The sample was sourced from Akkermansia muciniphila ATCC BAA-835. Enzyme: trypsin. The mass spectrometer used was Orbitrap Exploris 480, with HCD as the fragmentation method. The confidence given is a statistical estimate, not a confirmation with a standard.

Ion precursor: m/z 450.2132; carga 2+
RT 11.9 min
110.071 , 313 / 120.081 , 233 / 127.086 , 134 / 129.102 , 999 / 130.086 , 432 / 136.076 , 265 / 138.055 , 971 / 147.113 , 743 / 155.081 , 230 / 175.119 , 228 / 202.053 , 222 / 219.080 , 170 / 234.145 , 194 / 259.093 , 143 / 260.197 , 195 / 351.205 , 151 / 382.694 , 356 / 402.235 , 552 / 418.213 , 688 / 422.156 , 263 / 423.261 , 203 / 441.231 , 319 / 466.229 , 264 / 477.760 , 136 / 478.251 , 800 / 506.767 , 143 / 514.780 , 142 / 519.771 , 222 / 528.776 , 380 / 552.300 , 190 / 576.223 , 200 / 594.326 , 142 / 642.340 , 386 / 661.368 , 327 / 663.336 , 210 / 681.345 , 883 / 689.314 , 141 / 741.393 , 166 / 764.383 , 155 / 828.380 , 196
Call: AM(ox)EEYIK
Conf.: 99%
Other candidates: none in contention
Modified residues: oxidation on M2 | Elemental formula: C39H62N8O14S | Calculated mass: 898.4106 Da | Share of listed intensity explained: 46% | Bond coverage: 6 of 6 | From protein: Uncharacterized protein (Amuc_1656, B2UM31) | Residues: 88-94
Peak annotations: y1-H2O (129.102) | y5 (681.345) | y1 (147.113) | precursor-CH4SO^2 (418.213) | y1-NH3 (130.086) | imm. Y (136.076) | internal-EEY (422.156) | b2-CH4SO (155.081) | y5-H2O (663.336) | y3 (423.261) | y6 (828.380) | y2 (260.197) | y4 (552.300) | b2 (219.080) | y6-CH4SO (764.383) | b6-CH4SO (689.314)